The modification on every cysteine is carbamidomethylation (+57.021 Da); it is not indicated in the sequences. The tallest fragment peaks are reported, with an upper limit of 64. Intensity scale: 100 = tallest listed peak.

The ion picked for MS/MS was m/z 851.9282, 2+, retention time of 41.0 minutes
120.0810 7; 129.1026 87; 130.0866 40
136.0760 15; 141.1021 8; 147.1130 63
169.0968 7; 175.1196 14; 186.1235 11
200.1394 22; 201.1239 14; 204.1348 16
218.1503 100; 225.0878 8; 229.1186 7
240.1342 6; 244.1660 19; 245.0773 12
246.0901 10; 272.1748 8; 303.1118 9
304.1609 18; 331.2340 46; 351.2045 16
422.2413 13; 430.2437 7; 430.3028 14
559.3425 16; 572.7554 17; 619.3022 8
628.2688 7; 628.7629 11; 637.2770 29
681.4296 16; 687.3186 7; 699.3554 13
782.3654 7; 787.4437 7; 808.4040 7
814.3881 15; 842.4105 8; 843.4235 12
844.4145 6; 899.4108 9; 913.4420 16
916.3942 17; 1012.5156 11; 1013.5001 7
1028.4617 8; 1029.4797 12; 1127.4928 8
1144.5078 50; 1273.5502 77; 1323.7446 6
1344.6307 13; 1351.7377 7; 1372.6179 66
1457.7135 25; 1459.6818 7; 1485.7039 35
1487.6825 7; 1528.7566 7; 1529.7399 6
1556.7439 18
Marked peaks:
218.1503: y(2)+
129.1026: y(1)-H2O+
1273.5502: b(11)+
1372.6179: b(12)+
147.1130: y(1)+
1144.5078: b(10)+
331.2340: y(3)+
130.0866: y(1)-NH3+
1485.7039: b(13)+
637.2770: b(11)++
1457.7135: a(13)+
200.1394: y(2)-H2O+
1556.7439: b(14)+
572.7554: b(10)++
916.3942: b(8)+
559.3425: y(5)+
201.1239: y(2)-NH3+
430.3028: y(4)+
1344.6307: a(12)+
1029.4797: b(9)+
245.0773: internal DE
628.7629: b(11)-NH3++
246.0901: b(2)+
303.1118: b(3)+
229.1186: internal ID
687.3186: b(6)+
628.2688: b(11)-H2O++
Proposed sequence: MNGIDRNDLDEVIAK, near certain
Elemental formula: C70H119N21O26S | Monoisotopic mass: 1701.8356 Da | Precursor mass error: +3.7 ppm | Share of listed intensity explained: 69% | Cleavages seen: 10 of 14 | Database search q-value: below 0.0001 | Precursor neutral mass: 1701.842 Da | Residues whose order the peaks leave open: M1-N2, I4-R6, N7-D8

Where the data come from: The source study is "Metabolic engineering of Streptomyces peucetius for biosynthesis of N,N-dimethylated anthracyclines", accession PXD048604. Taxonomy: Streptomyces peucetius subsp. caesius. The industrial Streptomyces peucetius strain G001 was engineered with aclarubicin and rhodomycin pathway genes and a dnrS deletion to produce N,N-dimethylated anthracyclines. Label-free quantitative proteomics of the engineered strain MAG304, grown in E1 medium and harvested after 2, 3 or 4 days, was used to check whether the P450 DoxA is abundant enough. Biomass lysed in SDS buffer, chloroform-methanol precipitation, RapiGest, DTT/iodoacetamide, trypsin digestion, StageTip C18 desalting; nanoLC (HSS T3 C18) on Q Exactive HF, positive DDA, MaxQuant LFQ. Enzymatic digestion was performed using trypsin. Instrument: Q Exactive HF, HCD.